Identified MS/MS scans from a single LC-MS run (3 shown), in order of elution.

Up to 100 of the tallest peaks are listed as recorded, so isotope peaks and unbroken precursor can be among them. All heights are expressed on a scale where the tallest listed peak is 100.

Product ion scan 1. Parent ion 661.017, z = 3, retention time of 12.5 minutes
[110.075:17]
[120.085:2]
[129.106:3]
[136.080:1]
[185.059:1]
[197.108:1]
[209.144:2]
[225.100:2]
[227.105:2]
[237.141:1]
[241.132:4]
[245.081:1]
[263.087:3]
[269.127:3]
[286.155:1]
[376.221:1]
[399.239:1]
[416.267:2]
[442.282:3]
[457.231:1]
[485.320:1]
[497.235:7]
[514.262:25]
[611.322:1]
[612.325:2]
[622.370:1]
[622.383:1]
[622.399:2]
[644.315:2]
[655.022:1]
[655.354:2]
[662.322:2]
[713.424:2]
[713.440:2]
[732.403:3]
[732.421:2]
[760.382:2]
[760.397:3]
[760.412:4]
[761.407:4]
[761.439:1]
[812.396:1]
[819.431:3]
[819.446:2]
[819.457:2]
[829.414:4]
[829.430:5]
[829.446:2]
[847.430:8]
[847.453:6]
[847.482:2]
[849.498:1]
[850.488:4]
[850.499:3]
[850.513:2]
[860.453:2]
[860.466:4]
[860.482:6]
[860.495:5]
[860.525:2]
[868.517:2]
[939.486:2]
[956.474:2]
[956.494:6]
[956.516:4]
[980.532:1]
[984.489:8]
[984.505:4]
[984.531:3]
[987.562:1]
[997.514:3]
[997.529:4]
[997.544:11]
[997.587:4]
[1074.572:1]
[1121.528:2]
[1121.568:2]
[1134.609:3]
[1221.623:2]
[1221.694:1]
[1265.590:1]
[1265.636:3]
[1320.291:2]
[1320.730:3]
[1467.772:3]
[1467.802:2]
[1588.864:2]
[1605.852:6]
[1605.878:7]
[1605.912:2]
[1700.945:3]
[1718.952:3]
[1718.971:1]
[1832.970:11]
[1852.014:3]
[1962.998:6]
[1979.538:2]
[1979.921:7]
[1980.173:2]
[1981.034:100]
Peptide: RELDFVSHHVRTKLDE
Confidence: firm, 99%
Backbone bonds with an ion: 10 of 15
Order taken from the database: R1-E2, V10-K13, D15-E16
What each peak is: {"245.08": "y2-H2O", "263.09": "y2", "269.13": "b2-NH3", "286.16": "b2", "399.24": "b3", "485.32": "VRTK internal", "497.24": "b4-NH3", "514.26": "b4", "611.32": "y10^2", "644.32": "b5-NH3", "655.02": "prec-H2O^3", "655.35": "prec-H2O^3 iso1", "732.40": "a6", "760.40": "b6", "819.43": "a7", "829.41": "b7-H2O", "847.43": "b7", "860.48": "y7", "956.49": "a8", "980.53": "y8-NH3", "984.49": "b8", "997.54": "y8", "1121.57": "b9", "1134.61": "y9", "1221.62": "y10", "1320.73": "y11", "1467.77": "y12", "1588.86": "b13-NH3", "1605.85": "b13", "1700.95": "b14-H2O", "1718.95": "b14", "1981.03": "prec"}

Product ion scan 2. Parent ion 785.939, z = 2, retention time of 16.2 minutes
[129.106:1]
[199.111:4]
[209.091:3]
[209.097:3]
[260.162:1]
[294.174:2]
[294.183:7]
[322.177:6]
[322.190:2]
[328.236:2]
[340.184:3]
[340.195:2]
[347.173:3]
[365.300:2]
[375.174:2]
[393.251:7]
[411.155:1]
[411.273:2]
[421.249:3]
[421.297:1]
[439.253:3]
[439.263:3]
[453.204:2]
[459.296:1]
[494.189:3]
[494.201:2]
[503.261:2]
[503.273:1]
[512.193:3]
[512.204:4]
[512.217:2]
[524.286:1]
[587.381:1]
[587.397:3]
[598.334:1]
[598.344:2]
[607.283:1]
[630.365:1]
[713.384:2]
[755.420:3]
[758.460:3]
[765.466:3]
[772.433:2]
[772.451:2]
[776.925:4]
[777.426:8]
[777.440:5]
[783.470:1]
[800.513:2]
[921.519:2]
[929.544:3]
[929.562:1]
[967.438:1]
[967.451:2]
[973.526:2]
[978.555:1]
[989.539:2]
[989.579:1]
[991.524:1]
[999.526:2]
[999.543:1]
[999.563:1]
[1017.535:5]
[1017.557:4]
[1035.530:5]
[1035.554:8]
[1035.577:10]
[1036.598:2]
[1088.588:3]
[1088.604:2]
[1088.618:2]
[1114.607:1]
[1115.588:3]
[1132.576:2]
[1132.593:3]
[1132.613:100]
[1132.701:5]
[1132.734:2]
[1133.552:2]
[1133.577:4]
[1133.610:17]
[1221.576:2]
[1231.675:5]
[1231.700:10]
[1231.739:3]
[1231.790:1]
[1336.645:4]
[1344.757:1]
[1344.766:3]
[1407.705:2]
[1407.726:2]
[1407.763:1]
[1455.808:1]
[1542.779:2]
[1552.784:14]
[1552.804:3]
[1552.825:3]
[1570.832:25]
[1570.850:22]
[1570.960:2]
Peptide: EPIVPGGYKIRGSTP
Confidence: firm, 99%
Backbone bonds with an ion: 9 of 14
Order taken from the database: E1-P2, I10-T14
What each peak is: {"199.11": "a2", "209.09": "b2-H2O", "322.18": "b3-H2O", "340.18": "b3", "421.25": "b4-H2O", "439.25": "b4", "503.26": "PGGYK internal", "630.37": "y6", "758.46": "y7", "776.93": "prec-H2O^2", "777.43": "prec-NH3^2", "777.44": "prec-H2O^2 iso1", "921.52": "y8", "978.56": "y9", "1017.56": "y10-H2O", "1035.55": "y10", "1036.60": "b10-H2O", "1114.61": "y11-H2O", "1115.59": "y11-NH3", "1132.61": "y11", "1231.68": "y12", "1344.77": "y13", "1455.81": "b14", "1570.85": "prec"}

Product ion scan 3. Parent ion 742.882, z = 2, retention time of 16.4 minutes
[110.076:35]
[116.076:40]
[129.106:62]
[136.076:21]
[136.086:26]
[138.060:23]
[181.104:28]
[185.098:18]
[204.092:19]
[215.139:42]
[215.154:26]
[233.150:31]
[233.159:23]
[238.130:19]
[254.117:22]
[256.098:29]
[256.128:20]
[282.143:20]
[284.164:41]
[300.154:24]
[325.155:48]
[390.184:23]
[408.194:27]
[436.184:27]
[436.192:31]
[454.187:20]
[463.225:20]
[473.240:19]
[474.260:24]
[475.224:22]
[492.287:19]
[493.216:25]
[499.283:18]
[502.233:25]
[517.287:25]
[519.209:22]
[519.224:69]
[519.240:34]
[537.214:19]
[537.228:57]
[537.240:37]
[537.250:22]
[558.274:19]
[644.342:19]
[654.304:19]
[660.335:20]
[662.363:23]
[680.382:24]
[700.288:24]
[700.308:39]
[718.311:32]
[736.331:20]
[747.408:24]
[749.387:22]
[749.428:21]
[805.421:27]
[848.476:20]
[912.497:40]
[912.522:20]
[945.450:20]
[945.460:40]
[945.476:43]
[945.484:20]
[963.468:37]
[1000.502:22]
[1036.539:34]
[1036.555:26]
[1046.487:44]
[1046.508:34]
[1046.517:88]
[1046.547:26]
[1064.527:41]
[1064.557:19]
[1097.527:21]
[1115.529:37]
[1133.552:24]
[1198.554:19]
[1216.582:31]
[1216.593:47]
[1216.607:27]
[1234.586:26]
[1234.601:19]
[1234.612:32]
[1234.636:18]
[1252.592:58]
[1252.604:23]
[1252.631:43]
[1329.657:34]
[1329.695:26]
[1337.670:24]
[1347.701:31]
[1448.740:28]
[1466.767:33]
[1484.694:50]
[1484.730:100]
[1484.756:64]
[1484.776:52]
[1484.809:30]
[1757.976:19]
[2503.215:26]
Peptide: ESGPTTYKVTSTLT
Confidence: good, 90%
Backbone bonds with an ion: 5 of 13
Order taken from the database: E1-T6, K8-V9, S11-T12, L13-T14
What each peak is: {"136.08": "imm Y", "215.14": "y2-H2O", "233.15": "y2", "256.10": "b3-H2O", "454.19": "b5-H2O", "473.24": "b9-H2O^2", "718.31": "b7-H2O", "736.33": "b7", "749.43": "y7", "912.50": "y8", "945.46": "b9-H2O", "963.47": "b9", "1036.54": "a10", "1046.52": "b10-H2O", "1064.53": "b10", "1133.55": "b11-H2O", "1234.60": "b12-H2O", "1252.60": "b12", "1337.67": "y13-H2O", "1347.70": "b13-H2O", "1484.76": "prec"}

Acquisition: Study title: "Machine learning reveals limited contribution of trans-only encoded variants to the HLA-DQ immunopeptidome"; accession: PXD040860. The biological source of the sample is Homo sapiens. Conditions of this sample: run type: fraction series; strain: IHW09100; material: HLA-homozygous B lymphoblastoid cells; medium: RPMI with 15% fetal bovine serum and sodium pyruvate; extract: HLA-DQ-bound peptides (SPVL3 antibody affinity eluate); fraction: RP-HPLC fraction 19. Digestion: none; peptides measured without protease treatment. The measurements were made on TripleTOF 5600.